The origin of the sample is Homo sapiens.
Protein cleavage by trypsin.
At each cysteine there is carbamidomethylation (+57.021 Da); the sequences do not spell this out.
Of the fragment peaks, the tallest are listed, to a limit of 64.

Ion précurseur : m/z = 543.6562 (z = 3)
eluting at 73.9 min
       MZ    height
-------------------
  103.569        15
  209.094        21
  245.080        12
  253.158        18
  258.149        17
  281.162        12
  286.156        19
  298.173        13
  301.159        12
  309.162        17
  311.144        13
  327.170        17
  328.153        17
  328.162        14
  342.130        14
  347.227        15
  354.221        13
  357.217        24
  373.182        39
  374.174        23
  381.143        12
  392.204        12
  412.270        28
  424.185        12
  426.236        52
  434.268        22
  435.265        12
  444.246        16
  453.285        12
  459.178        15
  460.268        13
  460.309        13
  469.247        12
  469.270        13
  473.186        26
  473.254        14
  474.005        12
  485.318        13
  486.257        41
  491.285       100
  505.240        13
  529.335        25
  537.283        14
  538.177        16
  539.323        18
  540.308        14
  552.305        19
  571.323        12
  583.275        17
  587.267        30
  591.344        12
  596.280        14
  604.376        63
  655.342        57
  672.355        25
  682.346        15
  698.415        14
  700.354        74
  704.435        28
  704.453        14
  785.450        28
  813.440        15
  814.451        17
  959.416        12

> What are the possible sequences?
KDEVDLLIVIGSSLK
Probability: 99%

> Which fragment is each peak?
258.149: IGS internal
347.227: y3
357.217: VIGS internal
434.268: y4
491.285: y5
587.267: b5
604.376: y6
672.355: a6
682.346: b6-H2O
700.354: b6
785.450: a7
813.440: b7

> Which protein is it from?
NAD-dependent protein deacetylase sirtuin-1 (SIRT1, Q96EB6), residues 430 to 444.

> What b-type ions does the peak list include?
b5, b6 and b7.